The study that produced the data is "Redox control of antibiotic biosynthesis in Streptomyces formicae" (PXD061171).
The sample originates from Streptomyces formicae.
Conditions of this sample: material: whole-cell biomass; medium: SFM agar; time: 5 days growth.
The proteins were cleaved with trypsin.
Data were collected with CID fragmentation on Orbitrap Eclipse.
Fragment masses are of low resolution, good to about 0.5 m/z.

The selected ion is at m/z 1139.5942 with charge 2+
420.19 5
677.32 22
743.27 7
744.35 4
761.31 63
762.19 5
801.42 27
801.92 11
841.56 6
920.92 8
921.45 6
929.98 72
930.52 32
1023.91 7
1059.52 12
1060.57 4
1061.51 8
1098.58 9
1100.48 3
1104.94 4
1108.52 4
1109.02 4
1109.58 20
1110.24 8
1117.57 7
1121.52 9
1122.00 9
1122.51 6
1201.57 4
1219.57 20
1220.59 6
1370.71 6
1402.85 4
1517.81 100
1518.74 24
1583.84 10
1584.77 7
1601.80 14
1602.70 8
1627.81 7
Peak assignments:
420.19 b1+
677.32 b4+
743.27 y8-H2O+
761.31 y8+
762.19 y8+ M+1
801.42 y15++
920.92 y18-H2O++
929.98 y18++
1059.52 b7+
1060.57 b7+ M+1
1201.57 y12-H2O+
1219.57 y12+
1220.59 y12+ M+1
1402.85 b10+
1517.81 b11+
1518.74 b11+ M+1
1583.84 y15-H2O+
1601.80 y15+
1602.70 y15+ M+1
Rank 1: [TMTpro]-DAADILRPVFDATGGQDGR
ID confidence: 0.90
Modifications: a TMTpro tag on the N-terminus
Theoretical neutral mass: 2277.1674 Da
Backbone bonds with an ion: 5 of 18
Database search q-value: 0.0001
Measured neutral mass: 2277.174 Da
Residues whose order the peaks leave open: A2-D4, I5-R7, P8-F10, A12-R19